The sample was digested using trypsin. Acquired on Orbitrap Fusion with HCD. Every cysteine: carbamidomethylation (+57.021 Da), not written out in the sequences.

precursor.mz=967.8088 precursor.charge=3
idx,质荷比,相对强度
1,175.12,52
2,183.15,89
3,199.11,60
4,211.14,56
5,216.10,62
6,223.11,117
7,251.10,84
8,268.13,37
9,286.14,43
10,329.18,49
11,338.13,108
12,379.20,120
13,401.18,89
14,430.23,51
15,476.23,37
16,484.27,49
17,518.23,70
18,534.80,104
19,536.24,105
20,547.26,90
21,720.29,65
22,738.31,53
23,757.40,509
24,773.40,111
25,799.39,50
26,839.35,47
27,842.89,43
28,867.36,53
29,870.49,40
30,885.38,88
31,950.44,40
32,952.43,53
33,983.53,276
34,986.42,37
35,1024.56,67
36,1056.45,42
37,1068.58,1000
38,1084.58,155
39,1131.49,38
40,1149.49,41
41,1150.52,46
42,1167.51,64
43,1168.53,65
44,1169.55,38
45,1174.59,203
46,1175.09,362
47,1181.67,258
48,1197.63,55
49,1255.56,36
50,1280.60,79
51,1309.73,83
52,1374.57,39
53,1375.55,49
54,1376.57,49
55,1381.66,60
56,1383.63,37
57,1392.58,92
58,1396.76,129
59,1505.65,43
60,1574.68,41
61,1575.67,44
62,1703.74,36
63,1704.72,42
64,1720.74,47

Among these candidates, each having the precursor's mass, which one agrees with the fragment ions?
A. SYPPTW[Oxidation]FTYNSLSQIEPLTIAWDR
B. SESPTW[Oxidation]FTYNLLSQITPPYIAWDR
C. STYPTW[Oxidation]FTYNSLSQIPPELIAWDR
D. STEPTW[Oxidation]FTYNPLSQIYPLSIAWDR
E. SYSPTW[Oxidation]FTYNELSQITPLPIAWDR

E; SYSPTW[Oxidation]FTYNELSQITPLPIAWDR.

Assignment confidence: 0.90
Annotation: 175.12: y1 +R | 476.23: y3 +WD | 547.26: y4 +A | 757.40: y6 +PI | 379.20: y6++ | 870.49: y7 +L | 484.27: y8++ +P | 1068.58: y9 +T | 534.80: y9++ | 1181.67: y10 +I | 1309.73: y11 +Q | 1396.76: y12 +S | 251.10: b2 +SY | 338.13: b3 +S | 536.24: b5 +PT | 738.31: b6 +W[Oxidation] | 885.38: b7 +F | 986.42: b8 +T | 1149.49: b9 +Y | 1392.58: b11 +NE | 1505.65: b12 +L | 1720.74: b14 +SQ | 1174.59: y19-H2O++ | 1175.09: y19-NH3++ | 518.23: b5-H2O | 720.29: b6-H2O | 867.36: b7-H2O | 1131.49: b9-H2O | 1374.57: b11-H2O | 1375.55: b11-NH3 | 1574.68: b13-H2O | 1575.67: b13-NH3 | 1703.74: b14-NH3 | 223.11: a2 | 183.15: internal PL-CO | 199.11: internal PT | 211.14: internal PL | 216.10: internal SQ | 268.13: internal SPT-H2O | 286.14: internal SPT | 329.18: internal LSQ | 401.18: internal PTW[Oxidation] | 430.23: internal SQIT